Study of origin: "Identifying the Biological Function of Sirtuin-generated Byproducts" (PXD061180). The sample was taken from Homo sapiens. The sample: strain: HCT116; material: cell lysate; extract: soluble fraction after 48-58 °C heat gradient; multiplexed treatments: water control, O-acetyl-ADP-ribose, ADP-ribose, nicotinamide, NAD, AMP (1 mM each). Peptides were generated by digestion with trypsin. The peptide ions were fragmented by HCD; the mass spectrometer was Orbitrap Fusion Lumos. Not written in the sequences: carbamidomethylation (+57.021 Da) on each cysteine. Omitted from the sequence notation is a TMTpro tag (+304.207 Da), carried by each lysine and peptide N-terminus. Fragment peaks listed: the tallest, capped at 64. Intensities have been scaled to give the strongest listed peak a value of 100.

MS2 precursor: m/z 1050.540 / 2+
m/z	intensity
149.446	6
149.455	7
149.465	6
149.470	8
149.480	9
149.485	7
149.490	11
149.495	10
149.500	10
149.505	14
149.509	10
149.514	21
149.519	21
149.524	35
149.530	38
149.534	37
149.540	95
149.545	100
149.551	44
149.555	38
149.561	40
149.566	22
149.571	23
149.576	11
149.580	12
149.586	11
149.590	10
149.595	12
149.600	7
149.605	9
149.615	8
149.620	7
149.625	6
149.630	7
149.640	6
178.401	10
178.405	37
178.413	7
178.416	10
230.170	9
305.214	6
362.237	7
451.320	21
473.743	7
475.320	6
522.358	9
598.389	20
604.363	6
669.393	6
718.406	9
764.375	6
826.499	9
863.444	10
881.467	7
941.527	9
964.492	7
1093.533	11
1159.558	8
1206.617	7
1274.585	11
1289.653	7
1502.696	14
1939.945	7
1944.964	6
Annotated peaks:
whole tag: 305.21
b1: 362.24
y1: 451.32
b2: 475.32
y2: 598.39
b3: 604.36
b4: 718.41
y4: 826.50
b5: 881.47
y5: 941.53
b7: 1159.56
b8: 1274.59
b10: 1502.70
Likeliest peptide: GIENYYDDLDFK 90%
Chemical formula: C84[13C]14H144N16[15N]4O30
Theoretical neutral mass: 2099.0708 Da
Matched intensity: 13%
Looks chimeric with: QEDSVTELTVEDSGESLEDLM(ox)AK (3+, m/z 1050.52): y2 522.36, y3 669.39, b4 764.38, b5 863.44, b6 964.49, b7 1093.53, b8 1206.62